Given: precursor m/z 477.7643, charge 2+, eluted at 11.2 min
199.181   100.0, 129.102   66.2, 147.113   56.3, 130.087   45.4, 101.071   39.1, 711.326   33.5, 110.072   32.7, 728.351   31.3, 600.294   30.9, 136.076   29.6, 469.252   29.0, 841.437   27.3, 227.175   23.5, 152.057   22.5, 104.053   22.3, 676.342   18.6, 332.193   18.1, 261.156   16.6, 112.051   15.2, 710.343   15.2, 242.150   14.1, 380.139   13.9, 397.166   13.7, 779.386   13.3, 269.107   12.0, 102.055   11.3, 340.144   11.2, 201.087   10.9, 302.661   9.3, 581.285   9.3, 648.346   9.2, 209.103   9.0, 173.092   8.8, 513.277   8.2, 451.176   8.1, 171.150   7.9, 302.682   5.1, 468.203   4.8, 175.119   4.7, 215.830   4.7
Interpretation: ILQMHANK
Match probability: 99%
Alternative assignments: none
Modified residues: none; Error: +2.5 ppm; Cleavages seen: 7 of 7; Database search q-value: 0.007
Peak labels: [(199.181, "a2"), (129.102, "y1-H2O"), (147.113, "y1"), (130.087, "y1-NH3"), (101.071, "Q immonium"), (711.326, "y6-NH3"), (110.072, "H immonium"), (728.351, "y6"), (600.294, "y5"), (469.252, "y4"), (841.437, "y7"), (227.175, "b2"), (104.053, "M immonium"), (332.193, "y3"), (261.156, "y2"), (242.150, "int(LQ)"), (397.166, "int(QMH)"), (269.107, "int(MH)"), (340.144, "int(MHA)"), (209.103, "int(HA)"), (468.203, "int(QMHA)")]

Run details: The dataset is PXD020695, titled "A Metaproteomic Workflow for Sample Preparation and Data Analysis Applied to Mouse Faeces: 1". Experimental condition: organism: mouse gut metagenome; material: faeces. Digestion of the proteins employed trypsin. The mass spectrometer used was Q Exactive HF, with HCD as the fragmentation method.